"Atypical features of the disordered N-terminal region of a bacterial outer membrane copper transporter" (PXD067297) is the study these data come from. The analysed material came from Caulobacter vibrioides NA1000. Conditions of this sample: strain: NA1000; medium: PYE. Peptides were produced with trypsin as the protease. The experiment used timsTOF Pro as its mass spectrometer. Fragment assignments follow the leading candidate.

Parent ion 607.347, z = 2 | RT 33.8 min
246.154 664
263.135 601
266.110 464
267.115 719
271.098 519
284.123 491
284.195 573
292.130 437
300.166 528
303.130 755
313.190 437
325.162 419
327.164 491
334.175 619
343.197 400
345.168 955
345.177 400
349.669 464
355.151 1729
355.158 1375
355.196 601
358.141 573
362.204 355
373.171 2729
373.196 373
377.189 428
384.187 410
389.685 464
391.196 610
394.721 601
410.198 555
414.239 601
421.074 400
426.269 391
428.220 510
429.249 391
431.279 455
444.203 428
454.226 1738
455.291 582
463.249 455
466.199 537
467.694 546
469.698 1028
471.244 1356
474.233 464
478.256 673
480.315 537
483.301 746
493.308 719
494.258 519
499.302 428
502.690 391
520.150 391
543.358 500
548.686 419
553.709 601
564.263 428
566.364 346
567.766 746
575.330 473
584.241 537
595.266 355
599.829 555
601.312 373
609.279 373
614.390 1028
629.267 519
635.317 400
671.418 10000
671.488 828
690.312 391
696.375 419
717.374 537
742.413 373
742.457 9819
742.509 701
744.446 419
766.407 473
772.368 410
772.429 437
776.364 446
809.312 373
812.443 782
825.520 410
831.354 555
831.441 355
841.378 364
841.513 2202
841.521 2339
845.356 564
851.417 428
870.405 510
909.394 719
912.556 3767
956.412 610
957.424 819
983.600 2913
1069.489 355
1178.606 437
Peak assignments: y2 +AR at 246.154; y5 +ILA at 543.358; y6 +A at 614.390; y7 +G at 671.418; y8 +A at 742.457; y9 +V at 841.521; y10 +A at 912.556; y11 +A at 983.600; b4 at 373.171; y3-NH3 at 300.166; b3-H2O at 284.123; b4-H2O at 355.158; b5-H2O at 454.226; b9-H2O at 766.407; a4 at 345.177; int(TAAV) at 343.197
Assignment: ETAAVAGAILAAR, 0.99
Modified residues: none
Elemental formula: C52H92N16O17
Theoretical neutral mass: 1212.6826 Da
Matched intensity: 45%
Organism: Caulobacter vibrioides
Neutral mass: 1212.679 Da